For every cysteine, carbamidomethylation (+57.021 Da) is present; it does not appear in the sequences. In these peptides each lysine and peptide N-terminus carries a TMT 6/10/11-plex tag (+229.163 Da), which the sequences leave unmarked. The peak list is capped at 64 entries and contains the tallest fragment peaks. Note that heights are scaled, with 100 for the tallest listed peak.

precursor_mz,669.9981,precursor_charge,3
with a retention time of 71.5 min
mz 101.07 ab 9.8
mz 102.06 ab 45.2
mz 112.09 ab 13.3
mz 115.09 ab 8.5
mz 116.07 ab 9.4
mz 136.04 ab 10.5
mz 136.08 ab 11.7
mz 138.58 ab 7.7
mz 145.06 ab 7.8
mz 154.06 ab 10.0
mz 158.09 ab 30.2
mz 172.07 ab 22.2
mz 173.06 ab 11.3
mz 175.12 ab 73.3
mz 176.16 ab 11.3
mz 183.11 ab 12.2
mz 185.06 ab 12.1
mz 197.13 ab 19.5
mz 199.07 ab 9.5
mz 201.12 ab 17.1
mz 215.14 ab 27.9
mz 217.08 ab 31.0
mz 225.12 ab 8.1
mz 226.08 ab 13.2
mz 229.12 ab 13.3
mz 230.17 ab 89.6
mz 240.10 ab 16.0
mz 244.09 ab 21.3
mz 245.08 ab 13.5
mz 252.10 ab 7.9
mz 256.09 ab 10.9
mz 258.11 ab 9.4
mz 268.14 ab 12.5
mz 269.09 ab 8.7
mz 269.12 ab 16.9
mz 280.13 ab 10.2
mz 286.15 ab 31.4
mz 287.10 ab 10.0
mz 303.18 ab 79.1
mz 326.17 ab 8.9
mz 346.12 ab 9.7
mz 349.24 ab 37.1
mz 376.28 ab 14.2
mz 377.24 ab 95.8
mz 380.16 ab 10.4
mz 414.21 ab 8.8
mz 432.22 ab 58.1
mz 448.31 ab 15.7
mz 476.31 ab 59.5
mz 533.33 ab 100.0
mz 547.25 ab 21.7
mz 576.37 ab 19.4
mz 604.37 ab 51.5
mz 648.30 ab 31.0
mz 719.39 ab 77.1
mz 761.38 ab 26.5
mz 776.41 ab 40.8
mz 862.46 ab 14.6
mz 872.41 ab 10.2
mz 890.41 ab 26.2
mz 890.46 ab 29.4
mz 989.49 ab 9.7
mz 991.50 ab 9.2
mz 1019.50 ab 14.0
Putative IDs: {"FVGADGNEVELTDEQR": 0.99}
Modifications: only the fixed ones; Formula: C82[13C]4H135N22[15N]O32; Theoretical neutral mass: 2006.9748 Da; Error: -1.2 ppm; Intensity explained: 87%; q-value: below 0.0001; Organism: Drosophila melanogaster; Observed mass: 2006.972 Da
Fragment assignments: 101.07 (Q immonium) | 102.06 (E immonium) | 112.09 (R-NH3 immonium) | 145.06 (int(DG-CO)) | 158.09 (y(1)-NH3) | 172.07 (int(GN)) | 173.06 (int(DG)) | 175.12 (y(1)) | 197.13 (int(LT-H2O)) | 199.07 (int(TD-H2O)) | 201.12 (int(EV-CO)) | 215.14 (int(LT)) | 217.08 (int(TD)) | 226.08 (int(NE-H2O)) | 229.12 (int(EV)) | 230.17 (intact tag) | 240.10 (int(EQ-H2O)) | 244.09 (int(NE)) | 245.08 (int(DE)) | 258.11 (int(EQ)) | 286.15 (y(2)-NH3) | 287.10 (int(DGN)) | 303.18 (y(2)) | 346.12 (int(TDE)) | 349.24 (a(1)) | 377.24 (b(1)) | 414.21 (y(3)-H2O) | 432.22 (y(3)) | 448.31 (a(2)) | 476.31 (b(2)) | 533.33 (b(3)) | 547.25 (y(4)) | 576.37 (a(4)) | 604.37 (b(4)) | 648.30 (y(5)) | 719.39 (b(5)) | 761.38 (y(6)) | 776.41 (b(6)) | 862.46 (a(7)) | 872.41 (y(7)-H2O) | 890.41 (y(7)) | 890.46 (b(7)) | 989.49 (y(8)) | 991.50 (a(8)) | 1019.50 (b(8))

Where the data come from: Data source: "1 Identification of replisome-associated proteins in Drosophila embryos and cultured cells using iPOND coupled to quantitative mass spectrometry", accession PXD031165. The biological source of the sample is Drosophila melanogaster. Sample conditions: material: whole embryos; time: 3-5 h after egg laying (post-MZT); extract: iPOND streptavidin pull-down of EdU-labelled nascent chromatin; multiplexed conditions: EdU pulse and thymidine chase replicates. The protease used was trypsin. Note that fragmentation was by HCD.